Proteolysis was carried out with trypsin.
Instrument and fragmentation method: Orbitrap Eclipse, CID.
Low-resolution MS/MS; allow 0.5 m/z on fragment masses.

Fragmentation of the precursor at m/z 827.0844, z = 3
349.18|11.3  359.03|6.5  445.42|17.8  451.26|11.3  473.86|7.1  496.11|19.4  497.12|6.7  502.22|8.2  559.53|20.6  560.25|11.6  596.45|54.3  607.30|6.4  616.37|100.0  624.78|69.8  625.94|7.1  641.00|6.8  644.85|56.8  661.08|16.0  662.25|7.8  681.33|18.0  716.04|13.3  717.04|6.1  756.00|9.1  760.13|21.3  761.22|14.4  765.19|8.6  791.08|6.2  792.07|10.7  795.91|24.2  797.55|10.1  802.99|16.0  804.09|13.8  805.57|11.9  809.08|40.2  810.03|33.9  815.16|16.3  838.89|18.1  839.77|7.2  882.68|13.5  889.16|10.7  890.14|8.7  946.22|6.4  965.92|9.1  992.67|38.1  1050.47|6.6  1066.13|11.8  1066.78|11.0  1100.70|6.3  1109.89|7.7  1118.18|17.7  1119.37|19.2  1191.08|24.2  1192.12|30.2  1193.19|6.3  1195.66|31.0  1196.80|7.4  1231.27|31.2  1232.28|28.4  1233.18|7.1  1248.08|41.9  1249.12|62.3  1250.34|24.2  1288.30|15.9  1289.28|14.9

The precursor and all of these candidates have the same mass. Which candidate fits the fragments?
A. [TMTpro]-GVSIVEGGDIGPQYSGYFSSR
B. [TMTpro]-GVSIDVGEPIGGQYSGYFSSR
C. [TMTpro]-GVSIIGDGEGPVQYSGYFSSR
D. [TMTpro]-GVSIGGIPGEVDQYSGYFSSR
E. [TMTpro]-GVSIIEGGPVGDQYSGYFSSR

It is A, [TMTpro]-GVSIVEGGDIGPQYSGYFSSR. In terms of matched b and y ions, the counts are 18 for A, 6 for B, 8 for C, 7 for D and 7 for E.

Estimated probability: 0.99
Ion assignments:
m/z 496.11: y_4
m/z 497.12: y_4 M+1
m/z 596.45: y_10^2+
m/z 616.37: b_10^2+
m/z 624.78: y_11^2+
m/z 641.00: y_5-H2O
m/z 644.85: b_11^2+
m/z 661.08: b_4
m/z 662.25: b_4 M+1
m/z 681.33: y_12^2+
m/z 716.04: y_6
m/z 717.04: y_6 M+1
m/z 760.13: b_5
m/z 795.91: y_15^2+
m/z 802.99: y_7
m/z 838.89: b_14^2+
m/z 882.68: b_15^2+
m/z 889.16: b_6
m/z 946.22: b_7
m/z 992.67: b_17^2+
m/z 1066.13: b_18^2+
m/z 1118.18: b_9
m/z 1191.08: y_10
m/z 1231.27: b_10
m/z 1232.28: b_10 M+1
m/z 1248.08: y_11
m/z 1288.30: b_11
m/z 1289.28: b_11 M+1